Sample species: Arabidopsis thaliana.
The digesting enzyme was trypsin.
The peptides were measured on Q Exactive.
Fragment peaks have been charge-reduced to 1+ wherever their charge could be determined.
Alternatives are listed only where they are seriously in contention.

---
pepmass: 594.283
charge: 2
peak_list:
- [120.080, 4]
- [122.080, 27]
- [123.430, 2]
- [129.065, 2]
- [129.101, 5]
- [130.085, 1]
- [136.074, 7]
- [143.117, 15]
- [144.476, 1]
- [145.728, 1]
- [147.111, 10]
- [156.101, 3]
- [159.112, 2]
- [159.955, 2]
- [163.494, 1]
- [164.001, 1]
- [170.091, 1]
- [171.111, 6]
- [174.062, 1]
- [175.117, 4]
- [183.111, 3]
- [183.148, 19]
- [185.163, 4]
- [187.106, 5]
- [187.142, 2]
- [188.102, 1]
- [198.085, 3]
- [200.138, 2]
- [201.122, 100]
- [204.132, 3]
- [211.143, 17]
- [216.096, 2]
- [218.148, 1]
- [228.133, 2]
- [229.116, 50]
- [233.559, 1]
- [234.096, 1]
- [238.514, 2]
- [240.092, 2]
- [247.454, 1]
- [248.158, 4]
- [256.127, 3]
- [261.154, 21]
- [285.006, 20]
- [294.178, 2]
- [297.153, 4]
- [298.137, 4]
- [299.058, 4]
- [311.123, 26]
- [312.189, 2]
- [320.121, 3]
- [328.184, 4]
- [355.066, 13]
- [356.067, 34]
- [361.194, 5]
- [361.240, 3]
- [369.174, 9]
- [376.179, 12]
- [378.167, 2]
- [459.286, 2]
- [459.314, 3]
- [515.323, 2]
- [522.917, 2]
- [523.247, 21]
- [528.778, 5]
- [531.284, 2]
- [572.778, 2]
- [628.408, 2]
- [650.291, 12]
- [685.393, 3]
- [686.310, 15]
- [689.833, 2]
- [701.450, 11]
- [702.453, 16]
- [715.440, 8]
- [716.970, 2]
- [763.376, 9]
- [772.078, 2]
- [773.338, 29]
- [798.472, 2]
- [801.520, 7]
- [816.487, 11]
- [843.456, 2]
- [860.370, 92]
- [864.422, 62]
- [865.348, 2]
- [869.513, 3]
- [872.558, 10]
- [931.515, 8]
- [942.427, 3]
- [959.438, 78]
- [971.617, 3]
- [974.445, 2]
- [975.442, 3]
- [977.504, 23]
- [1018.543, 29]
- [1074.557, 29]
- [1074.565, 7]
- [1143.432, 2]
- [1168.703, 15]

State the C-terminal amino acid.
Lysine, i.e. K.

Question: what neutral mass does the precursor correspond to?
It is 1186.551 Da, since (m/z − 1.00728) × 2 gives that value.

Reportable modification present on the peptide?
Nope.

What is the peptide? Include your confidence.
DIVSSYFDGGK
Est. probability: 0.99

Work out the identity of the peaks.
imm F	120.080
y1-H2O	129.101
y1-NH3	130.085
imm Y	136.074
y1	147.111
y2-NH3	187.106
a2	201.122
y2	204.132
b2	229.116
y3	261.154
int. FDG	320.121
b3	328.184
y4	376.179
y7-H2O^2	378.167
y5	523.247
y6	686.310
y7	773.338
y8	860.370
y9	959.438

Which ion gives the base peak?
Ion: a2. m/z: 201.122. Corresponds to the first 2 residues (DI), charge 1+, minus CO.